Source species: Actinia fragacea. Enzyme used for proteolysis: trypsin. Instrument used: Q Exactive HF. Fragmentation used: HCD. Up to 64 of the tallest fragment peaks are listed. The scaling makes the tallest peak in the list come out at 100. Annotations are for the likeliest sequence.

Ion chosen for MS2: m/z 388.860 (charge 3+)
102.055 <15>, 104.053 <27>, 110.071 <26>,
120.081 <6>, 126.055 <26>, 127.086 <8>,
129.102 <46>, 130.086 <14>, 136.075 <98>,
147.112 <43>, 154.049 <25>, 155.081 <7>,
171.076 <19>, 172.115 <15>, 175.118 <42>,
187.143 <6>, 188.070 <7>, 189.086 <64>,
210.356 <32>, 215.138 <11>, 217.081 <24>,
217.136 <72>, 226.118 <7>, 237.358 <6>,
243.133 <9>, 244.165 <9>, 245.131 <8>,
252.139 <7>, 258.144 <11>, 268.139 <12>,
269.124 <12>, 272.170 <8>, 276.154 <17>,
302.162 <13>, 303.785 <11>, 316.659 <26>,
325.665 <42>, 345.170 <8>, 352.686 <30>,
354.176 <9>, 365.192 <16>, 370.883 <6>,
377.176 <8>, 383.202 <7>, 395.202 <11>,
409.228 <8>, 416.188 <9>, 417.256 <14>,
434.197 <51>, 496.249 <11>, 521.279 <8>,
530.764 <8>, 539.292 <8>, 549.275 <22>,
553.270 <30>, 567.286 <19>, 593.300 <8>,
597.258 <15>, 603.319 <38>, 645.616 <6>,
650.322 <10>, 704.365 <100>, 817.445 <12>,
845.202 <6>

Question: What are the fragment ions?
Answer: 175.12 y1 +R | 417.26 y3 +NK | 603.32 y5 +GE | 302.16 y5++ | 704.37 y6 +T | 352.69 y6++ | 817.45 y7 +I | 409.23 y7++ | 217.08 b2 +SE | 189.09 a2 | 102.06 E immonium | 104.05 M immonium

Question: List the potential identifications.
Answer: SEMITGENKR - firm, 99%

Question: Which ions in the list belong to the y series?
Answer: y1, y3, y5, y6 and y7.

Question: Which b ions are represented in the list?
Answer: b2.

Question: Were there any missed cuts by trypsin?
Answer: Missed cleavage count: 1; located after K9.